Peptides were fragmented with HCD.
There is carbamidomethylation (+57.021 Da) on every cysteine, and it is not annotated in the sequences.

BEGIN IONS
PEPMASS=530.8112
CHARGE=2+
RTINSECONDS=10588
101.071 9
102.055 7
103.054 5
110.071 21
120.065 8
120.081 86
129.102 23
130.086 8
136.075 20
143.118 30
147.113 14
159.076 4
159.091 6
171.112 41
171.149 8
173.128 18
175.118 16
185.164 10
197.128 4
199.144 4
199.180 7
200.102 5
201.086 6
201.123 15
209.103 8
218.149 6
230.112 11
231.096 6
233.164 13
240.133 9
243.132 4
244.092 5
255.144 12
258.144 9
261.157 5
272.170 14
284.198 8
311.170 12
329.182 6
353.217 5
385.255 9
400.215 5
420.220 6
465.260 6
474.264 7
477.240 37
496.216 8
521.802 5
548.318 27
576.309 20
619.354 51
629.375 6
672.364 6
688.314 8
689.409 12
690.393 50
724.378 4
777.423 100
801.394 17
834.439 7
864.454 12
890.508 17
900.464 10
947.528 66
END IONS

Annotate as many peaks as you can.
y1 +R at 175.118; y2 +P at 272.170; y3 +L at 385.255; y4 +Y at 548.318; y5 +A at 619.354; y6 +A at 690.393; y7 +S at 777.423; y8 +L at 890.508; y9 +G at 947.528; y9++ at 474.264; b2 +IG at 171.112; b3 +L at 284.198; y2-NH3 at 255.144; y9-H2O++ at 465.260; b4-H2O at 353.217; a2 at 143.118; parent-H2O++ at 521.802; SA internal at 159.076; LS-CO internal at 173.128; LS internal at 201.123; SAA internal at 230.112; GLS-H2O internal at 240.133; GLS internal at 258.144; GLSA internal at 329.182; imm. Y at 136.075

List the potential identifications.
IGLSAAYLPR (prob. 0.99)

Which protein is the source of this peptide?
Protein mono-ADP-ribosyltransferase PARP4 (PARP4, Q9UKK3), residues 833 to 842.

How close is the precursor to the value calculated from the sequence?
Theory gives m/z 530.8111; the error is then +0.2 ppm.